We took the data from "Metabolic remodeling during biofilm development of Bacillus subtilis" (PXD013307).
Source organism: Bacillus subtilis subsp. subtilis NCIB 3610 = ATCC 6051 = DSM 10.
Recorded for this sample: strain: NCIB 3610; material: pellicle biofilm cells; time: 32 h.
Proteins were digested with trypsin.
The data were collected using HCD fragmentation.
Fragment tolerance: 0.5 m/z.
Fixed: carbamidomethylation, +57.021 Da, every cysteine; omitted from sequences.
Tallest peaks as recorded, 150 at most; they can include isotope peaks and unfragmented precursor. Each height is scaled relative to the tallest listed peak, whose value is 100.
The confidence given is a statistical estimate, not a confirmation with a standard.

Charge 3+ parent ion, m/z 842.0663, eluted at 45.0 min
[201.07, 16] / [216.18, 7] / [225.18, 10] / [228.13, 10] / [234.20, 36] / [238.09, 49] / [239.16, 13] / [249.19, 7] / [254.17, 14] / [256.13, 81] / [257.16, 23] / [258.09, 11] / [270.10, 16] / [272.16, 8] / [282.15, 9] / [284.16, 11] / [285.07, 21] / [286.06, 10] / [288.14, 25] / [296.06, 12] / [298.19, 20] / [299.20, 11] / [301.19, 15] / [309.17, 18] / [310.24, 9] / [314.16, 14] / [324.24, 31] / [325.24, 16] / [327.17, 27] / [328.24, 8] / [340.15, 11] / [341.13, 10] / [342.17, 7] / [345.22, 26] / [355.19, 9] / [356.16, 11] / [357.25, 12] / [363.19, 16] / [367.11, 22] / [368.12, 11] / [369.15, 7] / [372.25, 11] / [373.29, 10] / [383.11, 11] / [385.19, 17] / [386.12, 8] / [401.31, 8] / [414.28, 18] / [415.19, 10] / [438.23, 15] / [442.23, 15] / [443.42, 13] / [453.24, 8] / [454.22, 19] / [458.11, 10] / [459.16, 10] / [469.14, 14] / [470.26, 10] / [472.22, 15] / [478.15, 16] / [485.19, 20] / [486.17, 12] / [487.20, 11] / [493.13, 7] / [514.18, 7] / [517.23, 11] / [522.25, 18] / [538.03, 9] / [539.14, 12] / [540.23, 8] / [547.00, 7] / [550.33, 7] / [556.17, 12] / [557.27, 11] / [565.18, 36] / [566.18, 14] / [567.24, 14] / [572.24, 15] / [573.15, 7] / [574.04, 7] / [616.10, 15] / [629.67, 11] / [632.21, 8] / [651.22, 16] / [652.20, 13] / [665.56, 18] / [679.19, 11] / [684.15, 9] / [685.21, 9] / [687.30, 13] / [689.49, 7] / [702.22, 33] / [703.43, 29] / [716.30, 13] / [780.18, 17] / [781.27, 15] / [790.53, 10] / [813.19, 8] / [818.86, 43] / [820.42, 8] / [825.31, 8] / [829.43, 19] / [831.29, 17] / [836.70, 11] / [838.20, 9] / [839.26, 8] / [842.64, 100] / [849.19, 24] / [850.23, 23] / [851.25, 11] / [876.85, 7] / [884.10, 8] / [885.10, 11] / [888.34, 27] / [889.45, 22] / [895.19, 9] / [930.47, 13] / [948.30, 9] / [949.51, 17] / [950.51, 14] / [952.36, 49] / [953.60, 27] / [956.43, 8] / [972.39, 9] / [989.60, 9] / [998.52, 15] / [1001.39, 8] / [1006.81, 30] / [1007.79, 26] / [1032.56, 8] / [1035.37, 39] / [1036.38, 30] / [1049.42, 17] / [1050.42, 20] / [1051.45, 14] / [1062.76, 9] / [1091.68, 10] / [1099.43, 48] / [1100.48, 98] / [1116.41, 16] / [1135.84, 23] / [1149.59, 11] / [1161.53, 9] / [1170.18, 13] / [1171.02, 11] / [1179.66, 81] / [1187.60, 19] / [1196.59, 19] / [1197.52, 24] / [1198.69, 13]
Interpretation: APSAWNLQHWHFTVFHSDESK - near certain, 99%
Modifications: none
Calculated monoisotopic mass: 2523.1720 Da
Intensity explained: 19%
Bonds covered: 11 of 20
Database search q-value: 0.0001
Neutral mass: 2523.177 Da
What each peak is:
234.20: y2
363.19: y3
478.15: y4
565.18: y5
702.22: y6
1049.42: y9
1196.59: y10
949.51: y15²⁺
1006.81: y16²⁺
1099.43: y17²⁺
256.13: b3
327.17: b4
216.18: y2-H2O
685.21: y6-NH3
831.29: y7-H2O
238.09: b3-H2O
309.17: b4-H2O
228.13: a3
566.18: y5 M+1